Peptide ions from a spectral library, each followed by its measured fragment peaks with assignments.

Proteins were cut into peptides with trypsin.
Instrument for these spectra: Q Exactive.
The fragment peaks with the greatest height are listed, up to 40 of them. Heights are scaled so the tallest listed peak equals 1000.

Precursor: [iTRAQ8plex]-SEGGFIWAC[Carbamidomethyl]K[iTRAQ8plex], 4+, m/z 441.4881
102.055 = 174 <Imm-E>; 103.054 = 66; 110.071 = 182; 130.065 = 486
132.081 = 154; 133.043 = 182 <Imm-C(cam)>; 136.075 = 121; 139.086 = 94
141.102 = 112; 143.100 = 201; 145.109 = 177; 147.109 = 124
149.116 = 95; 153.107 = 789; 159.091 = 1000 <Imm-W>; 166.101 = 185
170.059 = 105; 174.131 = 101; 187.086 = 105; 188.149 = 72
201.182 = 404; 203.183 = 161; 205.189 = 168; 219.192 = 268
221.193 = 119; 223.200 = 120; 305.207 = 192 <cleaved tag>; 306.176 = 117 <y2²⁺>
374.229 = 287; 392.239 = 147 <b1>; 418.292 = 228; 451.314 = 604 <y1>
521.282 = 73 <b2>; 531.378 = 65; 611.342 = 212 <y2>; 635.324 = 299 <b4>
682.380 = 183 <y3>; 754.394 = 171 <a5>; 782.392 = 296 <b5>; 895.468 = 71 <b6>
Probability: 99%

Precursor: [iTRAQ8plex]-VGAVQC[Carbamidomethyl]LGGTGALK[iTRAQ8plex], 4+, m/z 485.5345
101.071 = 132 <Imm-Q>; 104.053 = 178; 133.043 = 135 <Imm-C(cam)>; 136.075 = 85
139.086 = 132; 141.093 = 90; 141.102 = 93; 143.100 = 198
145.110 = 177; 147.108 = 116; 153.108 = 53; 159.091 = 87
169.097 = 108; 187.144 = 116; 198.087 = 87; 201.182 = 298
203.183 = 116; 205.190 = 137; 215.121 = 78; 219.193 = 257
221.194 = 130; 223.200 = 141; 246.126 = 51; 305.207 = 236 <cleaved tag>
383.174 = 112; 404.276 = 120 <b1>; 418.292 = 796; 451.314 = 1000 <y1>
461.297 = 206 <b2>; 522.351 = 453; 532.335 = 403 <b3>; 564.395 = 153 <y2>
586.383 = 233; 631.407 = 155 <b4>; 635.436 = 121 <y3>; 694.347 = 84
717.420 = 94; 759.457 = 95 <b5>; 800.454 = 107; 919.484 = 50 <b6>
Probability: 99%

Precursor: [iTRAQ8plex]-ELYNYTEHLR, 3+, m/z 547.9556
110.071 = 161 <Imm-H>; 130.068 = 81; 136.065 = 33; 136.075 = 1000 <Imm-Y>
143.101 = 29; 143.117 = 57; 145.110 = 60; 147.108 = 23
150.058 = 55; 171.112 = 21; 175.119 = 222 <y1>; 201.105 = 341
201.181 = 28; 207.080 = 120; 213.134 = 25 <y3²⁺>; 219.191 = 29
229.100 = 131; 236.069 = 23; 251.149 = 26 <internal HL>; 286.121 = 412
288.203 = 72 <y2>; 305.209 = 35 <cleaved tag>; 327.975 = 23; 371.209 = 70
408.233 = 25 <y3-NH3>; 425.262 = 118 <y3>; 434.252 = 425 <b1>; 451.314 = 21
519.342 = 58 <a2>; 554.303 = 85 <y4>; 604.318 = 25; 655.355 = 154 <y5>
656.348 = 33; 682.409 = 24 <a3>; 710.397 = 61 <b3>; 818.407 = 73 <y6>
824.440 = 66 <b4>; 825.458 = 21; 932.450 = 61 <y7>; 933.466 = 29
Probability: 99%